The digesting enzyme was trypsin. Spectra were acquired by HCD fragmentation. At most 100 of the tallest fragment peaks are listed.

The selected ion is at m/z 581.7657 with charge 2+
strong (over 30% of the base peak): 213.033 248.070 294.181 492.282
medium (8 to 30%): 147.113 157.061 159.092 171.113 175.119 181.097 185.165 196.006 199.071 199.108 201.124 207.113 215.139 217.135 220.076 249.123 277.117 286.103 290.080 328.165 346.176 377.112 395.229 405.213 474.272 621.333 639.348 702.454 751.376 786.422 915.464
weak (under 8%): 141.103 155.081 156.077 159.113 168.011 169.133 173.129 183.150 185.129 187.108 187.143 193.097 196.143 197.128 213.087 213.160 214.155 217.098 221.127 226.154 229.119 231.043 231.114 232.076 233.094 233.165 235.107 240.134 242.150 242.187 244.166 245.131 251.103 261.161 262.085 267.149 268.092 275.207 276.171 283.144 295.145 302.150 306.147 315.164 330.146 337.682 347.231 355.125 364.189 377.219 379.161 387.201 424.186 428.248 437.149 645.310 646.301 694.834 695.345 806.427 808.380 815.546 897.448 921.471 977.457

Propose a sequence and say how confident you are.
SC(cam)EFFPTFK
P(correct): 0.99
Could also be: none

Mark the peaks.
y1 (147.113), y2 (294.181), y3 (395.229), y4 (492.282), y5 (639.348), y6 (786.422), y7 (915.464), b2 (248.070), b3 (377.112), y2-H2O (276.171), y3-H2O (377.219), y4-H2O (474.272), y7-H2O (897.448), a2 (220.076), int(FPT-H2O) (328.165), int(FPT) (346.176), int(EFF) (424.186), int(C(cam)EF) (437.149)

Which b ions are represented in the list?
b2 and b3.

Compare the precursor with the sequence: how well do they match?
With a calculated m/z of 581.7655, the error comes to +0.3 ppm.